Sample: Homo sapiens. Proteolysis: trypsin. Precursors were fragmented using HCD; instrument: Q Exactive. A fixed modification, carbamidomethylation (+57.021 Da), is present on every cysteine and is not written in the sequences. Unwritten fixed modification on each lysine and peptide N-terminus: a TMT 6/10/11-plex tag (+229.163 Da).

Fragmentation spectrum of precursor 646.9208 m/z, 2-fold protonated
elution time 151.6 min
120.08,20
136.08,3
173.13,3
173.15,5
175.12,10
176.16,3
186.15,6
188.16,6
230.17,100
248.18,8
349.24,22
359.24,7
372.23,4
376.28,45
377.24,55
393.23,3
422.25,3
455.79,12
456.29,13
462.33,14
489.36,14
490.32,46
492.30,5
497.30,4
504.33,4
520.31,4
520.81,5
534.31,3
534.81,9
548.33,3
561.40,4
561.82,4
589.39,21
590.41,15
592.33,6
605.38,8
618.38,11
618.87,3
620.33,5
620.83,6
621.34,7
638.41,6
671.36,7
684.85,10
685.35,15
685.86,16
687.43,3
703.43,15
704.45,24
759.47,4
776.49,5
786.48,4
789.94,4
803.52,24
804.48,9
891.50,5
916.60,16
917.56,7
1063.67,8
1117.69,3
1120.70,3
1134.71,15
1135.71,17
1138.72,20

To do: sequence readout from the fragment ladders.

With m/z 646.9208 and charge 2+, the precursor has a neutral mass of 1291.827 Da.

Stepping through the y ions from the C-terminus, beginning from water plus a proton (19.018):
y1 376.28: +357.26 = K(+229.16)
y2 489.36: +113.08 = L/I
y3 590.41: +101.05 = T
y4 704.45: +114.04 = N
y5 803.52: +99.07 = V
y6 916.60: +113.08 = L/I
MH+ minus the last y ion: 376.23 = F with the terminal +229.16

Start at 1.007 (a proton) and follow the b series from the N-terminus:
b1 377.24: +376.23 = F with the terminal +229.16
b2 490.32: +113.08 = L/I
b3 589.39: +99.07 = V
b4 703.43: +114.04 = N
b5 804.48: +101.05 = T
b6 917.56: +113.08 = L/I
Last b -> MH+ - H2O (whole peptide): 357.26 = K(+229.16)

matched_peptide = FIVNTLK; calculated_mass = 1291.827 Da. Note that the steps do not separate L from I.

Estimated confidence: fairly confident, 85%
Runners-up: FLVNTLK, doubtful, 10%
Ions assigned for the first candidate: 230.17 = intact tag, 377.24 = b1, 490.32 = b2, 376.28 = y1, 803.52 = y5, 704.45 = y4, 349.24 = a1, 589.39 = b3, 120.08 = immonium F, 916.60 = y6, 590.41 = y3, 703.43 = b4, 462.33 = a2, 489.36 = y2, 804.48 = b5, 917.56 = b6, 638.41 = prec-NH3++, 776.49 = a5, 561.40 = a3, 786.48 = b5-H2O, 687.43 = y4-NH3